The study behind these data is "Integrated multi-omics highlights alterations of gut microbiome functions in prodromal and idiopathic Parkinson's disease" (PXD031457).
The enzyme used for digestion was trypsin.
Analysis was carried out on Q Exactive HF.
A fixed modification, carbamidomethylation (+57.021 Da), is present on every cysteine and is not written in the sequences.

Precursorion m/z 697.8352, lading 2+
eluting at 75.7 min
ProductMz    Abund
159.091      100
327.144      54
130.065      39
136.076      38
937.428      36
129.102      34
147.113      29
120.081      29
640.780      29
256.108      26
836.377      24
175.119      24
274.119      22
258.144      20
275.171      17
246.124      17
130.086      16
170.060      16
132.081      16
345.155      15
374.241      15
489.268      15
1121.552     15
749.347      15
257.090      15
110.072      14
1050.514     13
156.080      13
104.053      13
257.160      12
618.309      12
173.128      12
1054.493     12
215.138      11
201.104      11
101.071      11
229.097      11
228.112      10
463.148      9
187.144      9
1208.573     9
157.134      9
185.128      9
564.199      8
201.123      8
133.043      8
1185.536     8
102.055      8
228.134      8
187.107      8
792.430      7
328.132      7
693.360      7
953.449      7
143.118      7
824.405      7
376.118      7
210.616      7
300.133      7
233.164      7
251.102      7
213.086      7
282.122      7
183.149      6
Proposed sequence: WSALTSMEDVQK
Estimated confidence: 99%
Runners-up: n/a
Monoisotopic mass: 1393.6548 Da
Error: +0.8 ppm
Matched intensity: 59%
Bonds covered: 11 of 11
Assignments: Q immonium (101.07), E immonium (102.06), M immonium (104.05), y1-H2O (129.10), y1-NH3 (130.09), y1 (147.11), internal AL-CO (157.13), W immonium (159.09), internal AL (185.13), internal LT-CO (187.14), internal LT (215.14), internal VQ (228.13), a2 (246.12), b2-H2O (256.11), y2-H2O (257.16), y2-NH3 (258.14), b2 (274.12), y2 (275.17), b3-H2O (327.14), b3 (345.16), y3 (374.24), internal MED (376.12), internal SMED (463.15), y4 (489.27), y5 (618.31), y6 (749.35), y7 (836.38), y8 (937.43), y9 (1050.51), y10 (1121.55), y11 (1208.57)